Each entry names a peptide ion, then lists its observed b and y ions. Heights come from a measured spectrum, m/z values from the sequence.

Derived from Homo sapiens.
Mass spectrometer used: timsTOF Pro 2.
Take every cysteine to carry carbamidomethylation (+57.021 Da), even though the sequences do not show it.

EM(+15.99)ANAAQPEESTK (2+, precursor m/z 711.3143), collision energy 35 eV
m/z: 277.09 | relInt: 50 | assignment: b2+; m/z: 462.17 | relInt: 43 | assignment: b4+; m/z: 464.24 | relInt: 28 | assignment: y4+; m/z: 533.20 | relInt: 25 | assignment: b5+; m/z: 593.28 | relInt: 52 | assignment: y5+; m/z: 690.33 | relInt: 100 | assignment: y6+; m/z: 818.39 | relInt: 10 | assignment: y7+; m/z: 889.43 | relInt: 37 | assignment: y8+; m/z: 960.46 | relInt: 23 | assignment: y9+; m/z: 1074.51 | relInt: 11 | assignment: y10+;
m/z: 1174.47 | relInt: 23 | assignment: b11+

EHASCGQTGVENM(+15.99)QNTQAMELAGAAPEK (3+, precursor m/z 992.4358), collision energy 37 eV
m/z: 267.11 | relInt: 68 | assignment: b2+; m/z: 373.21 | relInt: 67 | assignment: y3+; m/z: 444.25 | relInt: 71 | assignment: y4+; m/z: 515.28 | relInt: 38 | assignment: y5+; m/z: 572.30 | relInt: 53 | assignment: y6+; m/z: 585.21 | relInt: 61 | assignment: b5+; m/z: 635.76 | relInt: 62 | assignment: b12++; m/z: 642.23 | relInt: 28 | assignment: b6+; m/z: 643.34 | relInt: 34 | assignment: y7+; m/z: 756.43 | relInt: 71 | assignment: y8+;
m/z: 770.29 | relInt: 42 | assignment: b7+; m/z: 773.31 | relInt: 100 | assignment: b14++; m/z: 830.33 | relInt: 66 | assignment: b15++; m/z: 880.85 | relInt: 33 | assignment: b16++; m/z: 928.36 | relInt: 37 | assignment: b9+; m/z: 944.88 | relInt: 36 | assignment: b17++; m/z: 974.94 | relInt: 66 | assignment: y18++; m/z: 980.40 | relInt: 75 | assignment: b18++; m/z: 1016.51 | relInt: 34 | assignment: y10+; m/z: 1045.92 | relInt: 14 | assignment: b19++;
m/z: 1052.99 | relInt: 71 | assignment: y20++; m/z: 1087.55 | relInt: 76 | assignment: y11+; m/z: 1103.51 | relInt: 13 | assignment: y21++; m/z: 1110.44 | relInt: 32 | assignment: b20++; m/z: 1302.05 | relInt: 46 | assignment: b25++

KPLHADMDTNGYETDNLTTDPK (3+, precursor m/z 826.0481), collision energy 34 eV
m/z: 244.17 | relInt: 44 | assignment: y2+; m/z: 359.19 | relInt: 76 | assignment: y3+; m/z: 452.22 | relInt: 100 | assignment: y8++; m/z: 454.72 | relInt: 98 | assignment: b8++; m/z: 460.24 | relInt: 68 | assignment: y4+; m/z: 476.30 | relInt: 73 | assignment: b4+; m/z: 505.24 | relInt: 73 | assignment: b9++; m/z: 547.34 | relInt: 37 | assignment: b5+; m/z: 561.29 | relInt: 37 | assignment: y5+; m/z: 567.27 | relInt: 53 | assignment: y10++;
m/z: 674.37 | relInt: 47 | assignment: y6+; m/z: 787.35 | relInt: 88 | assignment: b14++; m/z: 788.41 | relInt: 81 | assignment: y7+; m/z: 903.44 | relInt: 42 | assignment: y8+; m/z: 908.43 | relInt: 49 | assignment: b8+; m/z: 1000.92 | relInt: 66 | assignment: y18++; m/z: 1004.49 | relInt: 19 | assignment: y9+; m/z: 1009.48 | relInt: 64 | assignment: b9+; m/z: 1059.48 | relInt: 41 | assignment: b19++; m/z: 1133.53 | relInt: 20 | assignment: y10+

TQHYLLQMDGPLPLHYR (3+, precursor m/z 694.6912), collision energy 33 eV
m/z: 238.12 | relInt: 74 | assignment: y3++; m/z: 338.18 | relInt: 56 | assignment: y2+; m/z: 343.19 | relInt: 71 | assignment: y5++; m/z: 367.17 | relInt: 14 | assignment: b3+; m/z: 442.73 | relInt: 33 | assignment: b7++; m/z: 448.26 | relInt: 61 | assignment: y7++; m/z: 475.24 | relInt: 95 | assignment: y3+; m/z: 476.77 | relInt: 100 | assignment: y8++; m/z: 530.24 | relInt: 24 | assignment: b4+; m/z: 534.29 | relInt: 30 | assignment: y9++;
m/z: 565.77 | relInt: 32 | assignment: b9++; m/z: 588.33 | relInt: 54 | assignment: y4+; m/z: 594.28 | relInt: 52 | assignment: b10++; m/z: 642.81 | relInt: 53 | assignment: b11++; m/z: 643.32 | relInt: 11 | assignment: b5+; m/z: 663.83 | relInt: 62 | assignment: y11++; m/z: 685.38 | relInt: 51 | assignment: y5+; m/z: 699.35 | relInt: 53 | assignment: b12++; m/z: 756.40 | relInt: 38 | assignment: b6+; m/z: 776.92 | relInt: 14 | assignment: y13++;
m/z: 798.46 | relInt: 26 | assignment: y6+; m/z: 858.45 | relInt: 43 | assignment: y14++; m/z: 895.51 | relInt: 11 | assignment: y7+; m/z: 926.98 | relInt: 52 | assignment: y15++; m/z: 952.54 | relInt: 41 | assignment: y8+; m/z: 1015.50 | relInt: 36 | assignment: b8+; m/z: 1067.56 | relInt: 38 | assignment: y9+; m/z: 1130.53 | relInt: 12 | assignment: b9+; m/z: 1198.60 | relInt: 21 | assignment: y10+

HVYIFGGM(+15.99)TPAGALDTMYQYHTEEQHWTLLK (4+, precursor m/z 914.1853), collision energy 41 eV
m/z: 237.13 | relInt: 45 | assignment: b2+; m/z: 387.70 | relInt: 63 | assignment: b7++; m/z: 400.20 | relInt: 17 | assignment: b3+; m/z: 461.22 | relInt: 73 | assignment: b8++; m/z: 474.33 | relInt: 18 | assignment: y4+; m/z: 511.74 | relInt: 95 | assignment: b9++; m/z: 513.28 | relInt: 20 | assignment: b4+; m/z: 659.82 | relInt: 75 | assignment: b13++; m/z: 660.35 | relInt: 42 | assignment: b5+; m/z: 717.37 | relInt: 33 | assignment: b6+;
m/z: 774.39 | relInt: 37 | assignment: b7+; m/z: 921.43 | relInt: 20 | assignment: b8+; m/z: 938.45 | relInt: 73 | assignment: y14++; m/z: 1022.48 | relInt: 18 | assignment: b9+; m/z: 1054.57 | relInt: 47 | assignment: y8+; m/z: 1168.55 | relInt: 100 | assignment: y18++; m/z: 1204.07 | relInt: 47 | assignment: y19++; m/z: 1232.58 | relInt: 82 | assignment: y20++

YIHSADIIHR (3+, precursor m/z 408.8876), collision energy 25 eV
m/z: 269.68 | relInt: 25 | assignment: y4++; m/z: 277.15 | relInt: 21 | assignment: b2+; m/z: 312.18 | relInt: 100 | assignment: y2+; m/z: 406.22 | relInt: 25 | assignment: y7++; m/z: 414.21 | relInt: 66 | assignment: b3+; m/z: 425.26 | relInt: 88 | assignment: y3+; m/z: 474.75 | relInt: 100 | assignment: y8++; m/z: 501.25 | relInt: 11 | assignment: b4+; m/z: 531.30 | relInt: 31 | assignment: y9++; m/z: 538.35 | relInt: 74 | assignment: y4+;
m/z: 572.28 | relInt: 5 | assignment: b5+; m/z: 653.37 | relInt: 62 | assignment: y5+; m/z: 687.31 | relInt: 38 | assignment: b6+; m/z: 724.41 | relInt: 43 | assignment: y6+; m/z: 800.39 | relInt: 5 | assignment: b7+; m/z: 811.44 | relInt: 92 | assignment: y7+

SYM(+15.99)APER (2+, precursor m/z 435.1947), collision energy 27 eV
m/z: 251.10 | relInt: 20 | assignment: b2+; m/z: 304.16 | relInt: 27 | assignment: y2+; m/z: 398.14 | relInt: 14 | assignment: b3+; m/z: 401.21 | relInt: 36 | assignment: y3+; m/z: 469.18 | relInt: 6 | assignment: b4+; m/z: 472.25 | relInt: 100 | assignment: y4+; m/z: 619.29 | relInt: 83 | assignment: y5+; m/z: 782.35 | relInt: 26 | assignment: y6+

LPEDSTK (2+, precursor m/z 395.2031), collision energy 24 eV
m/z: 248.16 | relInt: 12 | assignment: y2+; m/z: 335.19 | relInt: 20 | assignment: y3+; m/z: 340.19 | relInt: 10 | assignment: b3+; m/z: 450.22 | relInt: 64 | assignment: y4+; m/z: 455.21 | relInt: 6 | assignment: b4+; m/z: 579.26 | relInt: 45 | assignment: y5+; m/z: 676.31 | relInt: 100 | assignment: y6+

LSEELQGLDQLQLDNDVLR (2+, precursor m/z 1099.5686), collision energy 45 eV
m/z: 459.21 | relInt: 62 | assignment: b4+; m/z: 572.29 | relInt: 72 | assignment: b5+; m/z: 700.35 | relInt: 18 | assignment: b6+; m/z: 731.37 | relInt: 100 | assignment: y6+; m/z: 757.37 | relInt: 59 | assignment: b7+; m/z: 844.45 | relInt: 57 | assignment: y7+; m/z: 870.46 | relInt: 39 | assignment: b8+; m/z: 972.51 | relInt: 67 | assignment: y8+; m/z: 1213.65 | relInt: 36 | assignment: y10+